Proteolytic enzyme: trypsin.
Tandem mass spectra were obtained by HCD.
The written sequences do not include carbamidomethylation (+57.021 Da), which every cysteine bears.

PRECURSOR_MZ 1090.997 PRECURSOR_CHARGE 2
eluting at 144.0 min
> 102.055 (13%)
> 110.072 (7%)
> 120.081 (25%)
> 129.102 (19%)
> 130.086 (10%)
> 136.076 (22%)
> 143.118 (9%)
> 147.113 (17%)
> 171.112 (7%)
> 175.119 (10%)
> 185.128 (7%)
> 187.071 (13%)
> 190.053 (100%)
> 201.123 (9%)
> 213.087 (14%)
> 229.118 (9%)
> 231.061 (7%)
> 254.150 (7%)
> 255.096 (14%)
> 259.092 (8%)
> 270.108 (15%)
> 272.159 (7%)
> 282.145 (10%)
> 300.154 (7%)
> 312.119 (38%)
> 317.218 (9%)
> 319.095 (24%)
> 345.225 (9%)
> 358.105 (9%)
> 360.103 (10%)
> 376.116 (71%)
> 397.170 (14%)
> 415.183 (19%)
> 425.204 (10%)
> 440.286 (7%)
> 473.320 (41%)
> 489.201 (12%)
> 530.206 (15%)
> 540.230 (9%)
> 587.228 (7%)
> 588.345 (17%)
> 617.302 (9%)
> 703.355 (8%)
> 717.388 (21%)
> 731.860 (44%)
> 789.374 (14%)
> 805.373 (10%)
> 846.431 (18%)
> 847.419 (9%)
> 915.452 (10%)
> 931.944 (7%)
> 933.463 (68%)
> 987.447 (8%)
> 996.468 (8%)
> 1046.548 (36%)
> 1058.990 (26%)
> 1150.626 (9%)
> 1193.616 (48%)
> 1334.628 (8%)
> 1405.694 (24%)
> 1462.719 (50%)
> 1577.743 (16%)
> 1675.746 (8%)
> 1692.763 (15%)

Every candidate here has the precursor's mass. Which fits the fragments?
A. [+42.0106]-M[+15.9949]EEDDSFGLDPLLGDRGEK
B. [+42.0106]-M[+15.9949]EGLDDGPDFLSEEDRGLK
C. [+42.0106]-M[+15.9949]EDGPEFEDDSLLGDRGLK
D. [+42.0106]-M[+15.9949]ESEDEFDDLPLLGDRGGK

B. The b and y ions that match come to 5 for A, 22 for B, 8 for C and 5 for D.

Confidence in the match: 0.99
Fragment ions:
102.055,E immonium
120.081,F immonium
129.102,y1-H2O
130.086,y1-NH3
143.118,internal GL-CO
147.113,y1
171.112,internal GL
187.071,internal EG
190.053,b1
201.123,internal LS
213.087,internal PD
229.118,internal LD
231.061,internal DD
255.096,b2-CH4SO
259.092,internal EE
270.108,internal DGP
282.145,internal EGL-H2O
300.154,internal EGL
312.119,b3-CH4SO
317.218,y3
319.095,b2
358.105,b3-H2O
376.116,b3
415.183,internal EGLD
425.204,b4-CH4SO
473.320,y4
489.201,b4
540.230,b5-CH4SO
588.345,y5
703.355,y12^2
717.388,y6
731.860,y13^2
789.374,y14^2
846.431,y7
915.452,y8-H2O
931.944,y17^2
933.463,y8
996.468,y18^2
1046.548,y9
1058.990,parent-CH4SO^2
1193.616,y10
1405.694,y12
1462.719,y13
1577.743,y14
1675.746,y15-NH3
1692.763,y15